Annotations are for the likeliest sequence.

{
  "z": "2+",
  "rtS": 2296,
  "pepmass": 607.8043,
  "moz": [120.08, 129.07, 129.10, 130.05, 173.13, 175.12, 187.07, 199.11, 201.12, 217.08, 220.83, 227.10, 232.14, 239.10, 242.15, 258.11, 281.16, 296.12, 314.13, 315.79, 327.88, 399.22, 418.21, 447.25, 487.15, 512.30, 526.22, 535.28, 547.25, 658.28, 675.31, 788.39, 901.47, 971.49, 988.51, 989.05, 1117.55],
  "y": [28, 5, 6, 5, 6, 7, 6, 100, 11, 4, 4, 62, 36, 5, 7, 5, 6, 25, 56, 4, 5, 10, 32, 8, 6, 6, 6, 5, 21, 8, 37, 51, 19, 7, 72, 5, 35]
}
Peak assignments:
175.12,y(1) +R
232.14,y(2) +G
418.21,y(4) +GE
547.25,y(5) +E
675.31,y(6) +Q
788.39,y(7) +L
901.47,y(8) +L
988.51,y(9) +S
1117.55,y(10) +E
227.10,b(2) +PE
314.13,b(3) +S
658.28,y(6)-NH3
971.49,y(9)-NH3
296.12,b(3)-H2O
199.11,a(2)
173.13,int(SL-CO)
187.07,int(EG)
201.12,int(SL)
217.08,int(ES)
242.15,int(LQ)
258.11,int(QE)
Match: PESLLQEGEGR [99%]
Modified residues: none | Formula: C50H83N15O20 | Monoisotopic mass: 1213.5939 Da | Mass error: +0.1 ppm | Matched intensity: 84% | From protein: Retinoic acid receptor responder protein 1 (RARRES1, P49788) | Specificity: one end was not made by the enzyme

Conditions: The sample analysed here came from Homo sapiens. Secretome of well-differentiated pediatric bronchial epithelial cultures was profiled after hRSV infection or mock infection. Apical and basolateral secretions were collected at 96 hours post-infection from cultures of three donors and compared by label-free proteomics. Sample details: material: well-differentiated pediatric bronchial epithelial cell culture secretome; time: 96 hours post-infection. Enzymatic digestion was performed using trypsin. Acquisition details: instrument Q Exactive, fragmentation HCD.